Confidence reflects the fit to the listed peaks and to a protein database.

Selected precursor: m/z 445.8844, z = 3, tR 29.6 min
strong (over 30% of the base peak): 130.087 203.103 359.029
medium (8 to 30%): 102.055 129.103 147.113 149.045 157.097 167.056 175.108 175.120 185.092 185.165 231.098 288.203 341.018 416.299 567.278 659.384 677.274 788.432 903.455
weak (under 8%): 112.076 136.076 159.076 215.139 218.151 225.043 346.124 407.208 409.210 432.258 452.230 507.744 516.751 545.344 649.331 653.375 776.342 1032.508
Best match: TTTEDENEKLR
Confidence: very strong
PTMs: none
Formula: C53H90N16O24
Mass error: -0.0 ppm
Explained intensity: 43%
Bonds covered: 9 of 10
From protein: Microtubule cross-linking factor 3 (Mtcl3, Q6NZL0)
Protein positions: 461-471
Protein's organism: Mus musculus
Measured neutral mass: 1334.631 Da
What each peak is: 102.055: imm E, 175.108: a2+, 175.120: y1+, 185.092: b2-H2O+, 203.103: b2+, 288.203: y2+, 346.124: int TED, 416.299: y3+, 452.230: y7++, 507.744: y8-H2O++, 516.751: y8++, 545.344: y4+, 567.278: y9++, 659.384: y5+, 677.274: b6+, 788.432: y6+, 903.455: y7+, 1032.508: y8+

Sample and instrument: The sample analysed here came from Mus musculus. Experimental condition: material: whole brain lysate immunoprecipitate; treatment: anti-Gαo IP, GTPγS; dose: 100 µM nucleotide; extract: gel plug in-gel tryptic digest. The digestion used trypsin. The spectra were recorded on Q Exactive Plus.